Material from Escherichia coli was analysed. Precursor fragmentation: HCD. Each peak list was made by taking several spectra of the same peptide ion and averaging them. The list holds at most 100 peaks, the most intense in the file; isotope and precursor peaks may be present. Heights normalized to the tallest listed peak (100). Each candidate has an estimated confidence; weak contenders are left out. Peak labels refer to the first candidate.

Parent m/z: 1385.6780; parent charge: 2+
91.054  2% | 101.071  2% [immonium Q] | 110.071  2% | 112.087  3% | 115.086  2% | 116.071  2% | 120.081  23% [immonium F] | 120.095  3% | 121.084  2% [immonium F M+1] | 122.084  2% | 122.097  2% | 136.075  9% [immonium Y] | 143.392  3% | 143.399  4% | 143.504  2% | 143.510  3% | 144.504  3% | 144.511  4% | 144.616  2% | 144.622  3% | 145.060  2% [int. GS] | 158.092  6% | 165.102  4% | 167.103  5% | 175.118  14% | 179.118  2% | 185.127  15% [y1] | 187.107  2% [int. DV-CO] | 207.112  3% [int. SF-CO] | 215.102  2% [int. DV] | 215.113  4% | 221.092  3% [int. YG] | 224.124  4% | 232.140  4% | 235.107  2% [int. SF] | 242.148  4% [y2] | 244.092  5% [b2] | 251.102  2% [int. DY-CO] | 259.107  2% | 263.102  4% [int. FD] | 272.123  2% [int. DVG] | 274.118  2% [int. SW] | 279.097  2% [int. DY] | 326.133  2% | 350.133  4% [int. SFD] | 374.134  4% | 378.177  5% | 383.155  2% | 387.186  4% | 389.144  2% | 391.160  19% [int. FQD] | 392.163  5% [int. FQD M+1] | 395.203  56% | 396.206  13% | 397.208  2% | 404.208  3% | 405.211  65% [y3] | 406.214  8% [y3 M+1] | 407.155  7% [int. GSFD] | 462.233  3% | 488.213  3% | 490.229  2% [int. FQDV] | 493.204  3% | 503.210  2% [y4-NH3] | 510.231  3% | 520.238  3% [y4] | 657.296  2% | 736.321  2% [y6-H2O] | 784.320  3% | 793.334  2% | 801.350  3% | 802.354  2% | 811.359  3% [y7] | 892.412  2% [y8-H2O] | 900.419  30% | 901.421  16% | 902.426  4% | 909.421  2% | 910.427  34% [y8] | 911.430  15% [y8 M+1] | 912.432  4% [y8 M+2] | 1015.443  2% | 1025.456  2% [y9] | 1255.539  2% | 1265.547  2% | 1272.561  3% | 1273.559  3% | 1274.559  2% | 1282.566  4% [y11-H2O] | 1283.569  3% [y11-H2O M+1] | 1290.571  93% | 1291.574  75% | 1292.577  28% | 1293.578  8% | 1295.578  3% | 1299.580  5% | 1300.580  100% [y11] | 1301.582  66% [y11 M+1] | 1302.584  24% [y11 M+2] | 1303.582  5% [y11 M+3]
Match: ENSWTR(+10)VAFAGLKFQDVGSFDYGR(+10) (probable, 90%)
Modified residues: a heavy SILAC label on R6 and a heavy SILAC label on R24; Elemental formula: C113[13C]12H180N26[15N]8O37; Stretches of unproven order: E1-N2, S3-K13, F14-Q15, G18-F20